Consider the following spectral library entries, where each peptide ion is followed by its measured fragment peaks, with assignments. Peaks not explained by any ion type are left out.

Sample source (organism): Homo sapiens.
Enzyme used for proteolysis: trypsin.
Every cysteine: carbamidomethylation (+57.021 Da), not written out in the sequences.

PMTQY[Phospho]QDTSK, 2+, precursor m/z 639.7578
335.194|26 [y3]
525.703|10 [y8²⁺]
526.203|10 [y8²⁺ M+1]
561.261|16 [y5-NH3]
578.283|18 [y5]
591.230|25 [y9²⁺]
630.753|99 [precursor-H2O²⁺]
821.299|64 [y6]
944.317|23 [b7]
1050.415|100 [y8]
Certainty: 95%

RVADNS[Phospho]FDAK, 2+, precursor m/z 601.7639
218.147|4 [y2]
442.244|8 [b4]
480.244|3 [y4]
523.717|3 [y9²⁺]
552.775|100 [precursor-H3PO4²⁺]
592.760|7 [precursor-H2O²⁺]
593.251|6 [precursor-NH3²⁺]
647.245|2 [y5]
663.316|3 [y6-H3PO4]
723.285|2 [b6]
772.378|4 [b7-H3PO4]
887.399|12 [b8-H3PO4]
985.381|7 [b8]
1056.403|5 [b9]
Certainty: 99%